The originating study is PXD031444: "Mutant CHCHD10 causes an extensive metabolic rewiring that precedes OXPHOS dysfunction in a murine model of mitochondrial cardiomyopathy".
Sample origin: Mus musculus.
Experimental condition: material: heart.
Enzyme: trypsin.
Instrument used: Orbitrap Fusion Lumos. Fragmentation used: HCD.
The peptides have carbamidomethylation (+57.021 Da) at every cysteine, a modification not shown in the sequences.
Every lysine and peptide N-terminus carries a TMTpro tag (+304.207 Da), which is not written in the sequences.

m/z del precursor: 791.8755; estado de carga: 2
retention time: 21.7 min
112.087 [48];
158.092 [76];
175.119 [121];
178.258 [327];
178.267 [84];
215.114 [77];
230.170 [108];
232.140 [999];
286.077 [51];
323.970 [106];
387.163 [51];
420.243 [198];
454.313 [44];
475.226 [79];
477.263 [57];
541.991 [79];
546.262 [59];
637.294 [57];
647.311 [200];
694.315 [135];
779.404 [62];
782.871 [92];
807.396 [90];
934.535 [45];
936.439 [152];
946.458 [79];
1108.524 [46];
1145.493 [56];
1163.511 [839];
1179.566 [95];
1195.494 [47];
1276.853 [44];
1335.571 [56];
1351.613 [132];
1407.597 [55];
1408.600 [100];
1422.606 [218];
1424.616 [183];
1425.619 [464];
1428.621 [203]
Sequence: DGCGLETAAGN[Deamidated]GR
Reliability: almost certain, 99%
Modified residues: deamidation on N11
Molecular formula: C56[13C]7H104N18[15N]2O25S
Calculated mass: 1581.7378 Da
Precursor mass error: -0.8 ppm
Share of listed intensity explained: 63%
Cleavages seen: 11 of 12
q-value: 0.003
Residues the ladder does not order: G10-N11
Annotation:
112.087 [48] immonium R-NH3;
158.092 [76] y1-NH3+;
175.119 [121] y1+;
178.258 [327] ?;
178.267 [84] ?;
215.114 [77] y2-NH3+;
230.170 [108] ?;
232.140 [999] y2+;
286.077 [51] ?;
323.970 [106] ?;
387.163 [51] y4-NH3+;
420.243 [198] b1+;
454.313 [44] ?;
475.226 [79] y5+;
477.263 [57] b2+;
541.991 [79] ?;
546.262 [59] y6+;
637.294 [57] b3+;
647.311 [200] y7+;
694.315 [135] b4+;
779.404 [62] a5+;
782.871 [92] precursor-H2O++;
807.396 [90] b5+;
934.535 [45] ?;
936.439 [152] b6+;
946.458 [79] y10+;
1108.524 [46] b8+;
1145.493 [56] y12-H2O+;
1163.511 [839] y12+;
1179.566 [95] b9+;
1195.494 [47] ?;
1276.853 [44] ?;
1335.571 [56] ?;
1351.613 [132] b11+;
1407.597 [55] ?;
1408.600 [100] ?;
1422.606 [218] ?;
1424.616 [183] ?;
1425.619 [464] ?;
1428.621 [203] ?